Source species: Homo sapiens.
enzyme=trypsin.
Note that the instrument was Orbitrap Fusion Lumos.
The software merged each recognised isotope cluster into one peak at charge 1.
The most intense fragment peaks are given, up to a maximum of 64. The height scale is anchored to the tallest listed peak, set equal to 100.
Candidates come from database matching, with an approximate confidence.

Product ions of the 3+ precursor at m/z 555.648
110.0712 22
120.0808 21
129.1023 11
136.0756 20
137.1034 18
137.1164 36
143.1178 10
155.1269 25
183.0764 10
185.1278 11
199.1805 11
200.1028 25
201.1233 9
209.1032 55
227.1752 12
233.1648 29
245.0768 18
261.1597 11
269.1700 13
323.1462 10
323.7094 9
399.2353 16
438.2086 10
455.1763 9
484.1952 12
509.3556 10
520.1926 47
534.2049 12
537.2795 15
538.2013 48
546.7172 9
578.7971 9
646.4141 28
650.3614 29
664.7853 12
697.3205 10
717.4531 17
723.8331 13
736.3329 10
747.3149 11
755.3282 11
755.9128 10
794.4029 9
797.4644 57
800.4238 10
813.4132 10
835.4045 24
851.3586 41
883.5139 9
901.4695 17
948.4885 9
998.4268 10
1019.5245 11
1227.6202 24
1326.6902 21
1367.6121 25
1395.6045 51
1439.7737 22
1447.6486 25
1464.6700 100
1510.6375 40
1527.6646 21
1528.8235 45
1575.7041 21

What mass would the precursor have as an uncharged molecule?
The neutral mass is 1663.922 Da, from (m/z − 1.00728) × 3.

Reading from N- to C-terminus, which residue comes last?
K, lysine.

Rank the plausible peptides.
K[Label:13C(6)15N(2)]GPEDTAQLAHAVLAK[Label:13C(6)15N(2)], 0.99

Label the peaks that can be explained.
H immonium 110.07, y1-H2O 137.12, y1 155.13, y6++ 323.71, y5 509.36, b11++ 578.80, y6 646.41, y7 717.45, b15++ 755.91, b8 835.40, b9 948.49, b10 1019.52, b12 1227.62, b13 1326.69, b14 1439.77, y15 1528.82

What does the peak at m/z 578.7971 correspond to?
The ion b11++ gives the peak at m/z 578.7971; it corresponds to the first 11 residues (KGPEDTAQLAH), charge 2+.

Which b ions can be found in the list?
b8, b9, b10, b11, b12, b13, b14 and b15.

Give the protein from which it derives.
Syntaxin-binding protein 2 (STXBP2, Q15833), residues 193 to 208.